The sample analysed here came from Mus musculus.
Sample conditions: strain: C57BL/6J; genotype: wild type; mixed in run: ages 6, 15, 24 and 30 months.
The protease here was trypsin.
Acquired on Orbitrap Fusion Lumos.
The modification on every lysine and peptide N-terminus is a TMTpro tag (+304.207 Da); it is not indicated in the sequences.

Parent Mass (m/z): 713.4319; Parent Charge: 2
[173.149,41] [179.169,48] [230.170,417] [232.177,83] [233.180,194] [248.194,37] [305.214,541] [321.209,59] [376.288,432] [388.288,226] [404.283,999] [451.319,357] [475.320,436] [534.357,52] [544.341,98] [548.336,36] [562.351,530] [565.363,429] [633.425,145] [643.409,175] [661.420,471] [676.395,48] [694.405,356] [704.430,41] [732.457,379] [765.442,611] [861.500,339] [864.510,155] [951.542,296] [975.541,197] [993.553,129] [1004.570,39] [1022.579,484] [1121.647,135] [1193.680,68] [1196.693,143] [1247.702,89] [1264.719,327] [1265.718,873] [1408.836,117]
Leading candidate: VASVAENK (prob. 0.99)
Modified residues: only the fixed ones | Error: +0.6 ppm | Share of listed intensity explained: 72% | Cleavages seen: 7 of 7 | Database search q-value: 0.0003 | Species: Mus musculus | Precursor neutral mass: 1424.849 Da | Stretches of unproven order: none
Fragment matches:
tag ion 305.21
a1 376.29
b1 404.28
y1 451.32
b2 475.32
a3 534.36
b3-H2O 544.34
y2-NH3 548.34
b3 562.35
y2 565.36
a4 633.43
b4-H2O 643.41
b4 661.42
y3-H2O 676.40
y3 694.41
precursor-H2O++ 704.43
b5 732.46
y4 765.44
b6 861.50
y5 864.51
y6 951.54
b7 975.54
y7-H2O 1004.57
y7 1022.58